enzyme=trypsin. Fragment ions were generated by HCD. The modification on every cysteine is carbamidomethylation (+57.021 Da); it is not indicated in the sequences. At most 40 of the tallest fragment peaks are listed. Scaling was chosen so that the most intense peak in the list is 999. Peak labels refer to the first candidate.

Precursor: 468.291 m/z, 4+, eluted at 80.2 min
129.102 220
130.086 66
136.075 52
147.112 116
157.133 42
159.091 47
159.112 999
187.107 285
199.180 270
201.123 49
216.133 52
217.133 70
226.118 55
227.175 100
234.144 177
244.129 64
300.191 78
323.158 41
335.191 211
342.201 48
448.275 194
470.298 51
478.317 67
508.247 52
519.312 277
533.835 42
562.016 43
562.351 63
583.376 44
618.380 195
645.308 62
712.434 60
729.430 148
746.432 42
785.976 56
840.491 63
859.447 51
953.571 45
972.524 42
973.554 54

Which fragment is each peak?
- 159.112: a2
- 187.107: b2
- 519.312: y5
- 199.180: internal LL-28
- 129.102: y1-18
- 335.191: y3
- 618.380: y6
- 448.275: y4
- 234.144: y2
- 729.430: y13^2+
- 147.112: y1
- 227.175: internal LL
- 300.191: b3
- 130.086: y1-17
- 244.129: internal DK
- 562.351: y15^3+ iso1
- 785.976: y14^2+
- 216.133: y2-18
- 470.298: internal LLDK
- 342.201: internal LLD
- 562.016: y15^3+
- 746.432: y7

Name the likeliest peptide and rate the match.
SVLLDKIKNLQVALTSK (0.99)

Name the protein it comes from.
Collagen alpha-3(VI) chain (COL6A3, P12111), residues 2467 to 2483.

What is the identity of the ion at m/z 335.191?
Ion: y3. m/z: 335.191. Corresponds to the last 3 residues (TSK), charge 1+.